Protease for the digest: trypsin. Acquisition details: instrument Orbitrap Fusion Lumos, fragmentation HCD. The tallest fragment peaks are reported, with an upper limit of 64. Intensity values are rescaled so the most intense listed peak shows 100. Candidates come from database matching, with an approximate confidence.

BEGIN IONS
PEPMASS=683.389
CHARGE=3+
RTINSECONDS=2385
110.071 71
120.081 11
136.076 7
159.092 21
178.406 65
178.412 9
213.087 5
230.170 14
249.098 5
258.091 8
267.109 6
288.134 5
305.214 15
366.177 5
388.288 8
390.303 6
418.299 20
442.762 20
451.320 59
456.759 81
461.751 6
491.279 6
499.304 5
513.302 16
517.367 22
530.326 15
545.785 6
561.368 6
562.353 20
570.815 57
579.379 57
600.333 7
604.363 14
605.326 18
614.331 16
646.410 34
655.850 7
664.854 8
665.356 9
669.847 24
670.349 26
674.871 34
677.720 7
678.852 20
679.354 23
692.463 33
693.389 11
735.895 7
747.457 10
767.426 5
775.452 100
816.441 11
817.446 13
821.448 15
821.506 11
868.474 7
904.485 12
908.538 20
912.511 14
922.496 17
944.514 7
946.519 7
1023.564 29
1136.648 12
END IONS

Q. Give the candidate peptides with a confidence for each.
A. (+304.21)-LVEEHLDSEIQK(+304.21)
Probability correct: 99%

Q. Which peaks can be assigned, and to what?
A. 775.452 -> b4; 456.759 -> b5^2+; 110.071 -> imm. H; 451.320 -> y1; 579.379 -> y2; 570.815 -> b7^2+; 646.410 -> b3; 692.463 -> y3; 1023.564 -> y6; 670.349 -> b9-18^2+ 13C; 669.847 -> b9-18^2+; 679.354 -> b9^2+ 13C; 517.367 -> b2; 418.299 -> b1; 678.852 -> b9^2+; 562.353 -> y2-17; 908.538 -> y5; 605.326 -> b8-18^2+; 614.331 -> b8^2+; 513.302 -> b6^2+; 305.214 -> intact tag; 912.511 -> b5; 1136.648 -> y7; 821.506 -> y4; 747.457 -> a4; 677.720 -> p-17^3+; 267.109 -> EH internal; 561.368 -> y2-18; 390.303 -> a1; 366.177 -> HLD internal; 249.098 -> EH-18 internal

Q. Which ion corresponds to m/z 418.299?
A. It is b1 at m/z 418.299: the first residue (L), charge 1+.

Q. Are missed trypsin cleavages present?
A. None.

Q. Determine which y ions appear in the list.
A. y1, y2, y3, y4, y5, y6 and y7.